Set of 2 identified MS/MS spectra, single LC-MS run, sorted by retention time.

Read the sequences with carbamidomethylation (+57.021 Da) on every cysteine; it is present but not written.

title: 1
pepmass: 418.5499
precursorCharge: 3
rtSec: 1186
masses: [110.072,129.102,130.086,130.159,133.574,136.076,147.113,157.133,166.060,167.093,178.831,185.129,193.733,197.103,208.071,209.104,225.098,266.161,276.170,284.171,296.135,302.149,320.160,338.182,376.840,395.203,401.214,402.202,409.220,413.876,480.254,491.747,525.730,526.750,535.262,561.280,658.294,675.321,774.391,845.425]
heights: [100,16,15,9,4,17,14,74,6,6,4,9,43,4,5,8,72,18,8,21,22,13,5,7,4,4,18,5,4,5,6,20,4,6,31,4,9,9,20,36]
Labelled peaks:
147.113: y1 +K
284.171: y2 +H
561.280: y4 +NY
675.321: y5 +N
774.391: y6 +V
845.425: y7 +A
491.747: y8 2+ +H
535.262: y9 2+ +S
185.129: b2 +AL
409.220: b4 +SH
480.254: b5 +A
129.102: y1-H2O
130.086: y1-NH3
266.161: y2-H2O
658.294: y5-NH3
526.750: y9-NH3 2+
338.182: b7-H2O 2+
395.203: b8-H2O 2+
157.133: a2
197.103: internal SH-CO
209.104: internal HA
225.098: internal SH
296.135: internal SHA
110.072: H immonium
136.076: Y immonium
Peptide: ALSHAVNNYHK (prob. 99%)

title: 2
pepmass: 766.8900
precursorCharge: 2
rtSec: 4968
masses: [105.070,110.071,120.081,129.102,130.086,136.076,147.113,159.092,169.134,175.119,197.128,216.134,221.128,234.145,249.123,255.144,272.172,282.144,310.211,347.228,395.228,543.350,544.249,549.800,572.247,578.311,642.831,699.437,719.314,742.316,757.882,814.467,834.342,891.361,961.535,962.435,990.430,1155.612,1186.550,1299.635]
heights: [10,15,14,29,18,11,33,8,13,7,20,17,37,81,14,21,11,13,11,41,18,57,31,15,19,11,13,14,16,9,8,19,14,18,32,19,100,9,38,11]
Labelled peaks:
147.113: y1 +K
234.145: y2 +S
347.228: y3 +I
543.350: y5 +PV
699.437: y7 +GV
814.467: y8 +D
961.535: y9 +F
549.800: y10 2+ +H
1155.612: y11 +G
578.311: y11 2+
642.831: y12 2+ +E
249.123: b2 +TF
572.247: b5 +EGH
719.314: b6 +F
834.342: b7 +D
891.361: b8 +G
990.430: b9 +V
544.249: b10 2+ +P
1186.550: b11 +V
1299.635: b12 +I
129.102: y1-H2O
130.086: y1-NH3
216.134: y2-H2O
221.128: a2
962.435: a9
757.882: precursor-H2O 2+
169.134: internal VP-CO
197.128: internal VP
310.211: internal PVI
110.071: H immonium
120.081: F immonium
Peptide: TFEGHFDGVPVISK (prob. 99%)

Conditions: Material from Homo sapiens was analysed. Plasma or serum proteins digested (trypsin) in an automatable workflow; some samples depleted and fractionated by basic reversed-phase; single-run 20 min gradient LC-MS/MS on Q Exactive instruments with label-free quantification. Recorded for this sample: extract: depleted plasma, basic reversed-phase peptide fraction; fraction: 5. Peptide fragmentation: HCD.